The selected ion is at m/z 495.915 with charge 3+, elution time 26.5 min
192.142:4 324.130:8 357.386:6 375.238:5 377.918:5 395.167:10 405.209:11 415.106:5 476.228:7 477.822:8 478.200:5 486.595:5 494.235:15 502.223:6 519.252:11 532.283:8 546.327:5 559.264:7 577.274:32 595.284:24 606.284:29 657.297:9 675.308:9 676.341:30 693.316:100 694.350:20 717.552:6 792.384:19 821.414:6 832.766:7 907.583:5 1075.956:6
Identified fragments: 324.130 -> b3 | 395.167 -> b4 | 405.209 -> y3 | 476.228 -> b5-18 | 494.235 -> b5 | 502.223 -> y4-17 | 519.252 -> y4 | 577.274 -> b6-18 | 595.284 -> b6 | 606.284 -> y5 | 675.308 -> y6-18 | 676.341 -> b7-18 | 693.316 -> y6 | 694.350 -> b7 | 792.384 -> y7
Shortlist: {"EGHAVTVVSSNTER": "confident"}
Modifications: none; Calculated mass: 1484.7219 Da; Explained intensity: 76%; Bonds covered: 9 of 13; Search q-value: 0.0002; Protein: NmrA-like domain-containing protein (CT1084, Q8KDG6); Location: 23-36; Observed mass: 1484.723 Da; Residues whose order the peaks leave open: E1-H3, T12-R14

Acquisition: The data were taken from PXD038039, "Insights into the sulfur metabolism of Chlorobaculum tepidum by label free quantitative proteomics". The sample originates from Chlorobaculum tepidum TLS. Sample conditions: material: extracellular sulfur globules; time: 40 hours post incubation. Digestion: trypsin. Fragmented using HCD.